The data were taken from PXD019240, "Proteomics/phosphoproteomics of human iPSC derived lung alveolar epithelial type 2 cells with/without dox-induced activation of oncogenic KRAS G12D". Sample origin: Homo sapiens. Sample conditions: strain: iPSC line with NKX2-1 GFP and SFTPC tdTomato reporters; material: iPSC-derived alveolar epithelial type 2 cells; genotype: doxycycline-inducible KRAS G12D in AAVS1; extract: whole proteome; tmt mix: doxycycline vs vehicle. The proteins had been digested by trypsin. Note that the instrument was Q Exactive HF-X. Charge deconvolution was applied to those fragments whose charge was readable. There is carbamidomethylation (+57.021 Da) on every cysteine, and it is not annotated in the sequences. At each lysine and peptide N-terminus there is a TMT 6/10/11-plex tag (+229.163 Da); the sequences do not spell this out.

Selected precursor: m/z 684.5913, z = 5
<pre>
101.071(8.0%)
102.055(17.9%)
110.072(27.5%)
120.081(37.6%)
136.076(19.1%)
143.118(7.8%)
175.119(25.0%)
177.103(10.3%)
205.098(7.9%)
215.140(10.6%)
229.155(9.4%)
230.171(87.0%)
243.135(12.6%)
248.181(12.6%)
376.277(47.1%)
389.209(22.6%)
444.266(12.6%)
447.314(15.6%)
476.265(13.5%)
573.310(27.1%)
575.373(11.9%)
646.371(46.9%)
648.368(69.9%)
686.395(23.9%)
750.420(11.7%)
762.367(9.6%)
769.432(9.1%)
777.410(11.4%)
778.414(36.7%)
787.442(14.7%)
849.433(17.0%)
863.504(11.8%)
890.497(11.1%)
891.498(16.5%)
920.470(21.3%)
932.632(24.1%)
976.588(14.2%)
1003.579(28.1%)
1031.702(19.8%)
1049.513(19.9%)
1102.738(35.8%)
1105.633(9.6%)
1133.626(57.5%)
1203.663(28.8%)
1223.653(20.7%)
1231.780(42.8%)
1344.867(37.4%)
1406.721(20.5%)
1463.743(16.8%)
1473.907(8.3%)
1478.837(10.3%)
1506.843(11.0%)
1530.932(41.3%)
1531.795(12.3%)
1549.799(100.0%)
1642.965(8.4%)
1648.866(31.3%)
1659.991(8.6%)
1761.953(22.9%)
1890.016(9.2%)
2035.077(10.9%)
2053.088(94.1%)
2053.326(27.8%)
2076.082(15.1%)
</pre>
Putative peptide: VDELTCEKDVLQGELEAVKQAK (very strong, 99%)
Mods: only the fixed ones | Precursor error: +0.0 ppm | Share of listed intensity explained: 32% | Organism: Homo sapiens | Neutral mass: 3417.920 Da
Ion assignments:
<pre>
101.071(8.0%) [immonium Q]
102.055(17.9%) [immonium E]
110.072(27.5%) [?]
120.081(37.6%) [?]
136.076(19.1%) [?]
143.118(7.8%) [?]
175.119(25.0%) [?]
177.103(10.3%) [?]
205.098(7.9%) [?]
215.140(10.6%) [?]
229.155(9.4%) [?]
230.171(87.0%) [cleaved tag]
243.135(12.6%) [?]
248.181(12.6%) [?]
376.277(47.1%) [y1]
389.209(22.6%) [?]
444.266(12.6%) [b2]
447.314(15.6%) [y2]
476.265(13.5%) [?]
573.310(27.1%) [b3]
575.373(11.9%) [y3]
646.371(46.9%) [?]
648.368(69.9%) [?]
686.395(23.9%) [b4]
750.420(11.7%) [?]
762.367(9.6%) [int. CEKD]
769.432(9.1%) [b5-H2O]
777.410(11.4%) [?]
778.414(36.7%) [?]
787.442(14.7%) [b5]
849.433(17.0%) [?]
863.504(11.8%) [?]
890.497(11.1%) [?]
891.498(16.5%) [?]
920.470(21.3%) [?]
932.632(24.1%) [y4]
976.588(14.2%) [?]
1003.579(28.1%) [?]
1031.702(19.8%) [y5]
1049.513(19.9%) [?]
1102.738(35.8%) [y6]
1105.633(9.6%) [?]
1133.626(57.5%) [?]
1203.663(28.8%) [?]
1223.653(20.7%) [?]
1231.780(42.8%) [y7]
1344.867(37.4%) [y8]
1406.721(20.5%) [?]
1463.743(16.8%) [?]
1473.907(8.3%) [y9]
1478.837(10.3%) [?]
1506.843(11.0%) [?]
1530.932(41.3%) [y10]
1531.795(12.3%) [?]
1549.799(100.0%) [?]
1642.965(8.4%) [?]
1648.866(31.3%) [?]
1659.991(8.6%) [?]
1761.953(22.9%) [?]
1890.016(9.2%) [?]
2035.077(10.9%) [?]
2053.088(94.1%) [?]
2053.326(27.8%) [?]
2076.082(15.1%) [?]
</pre>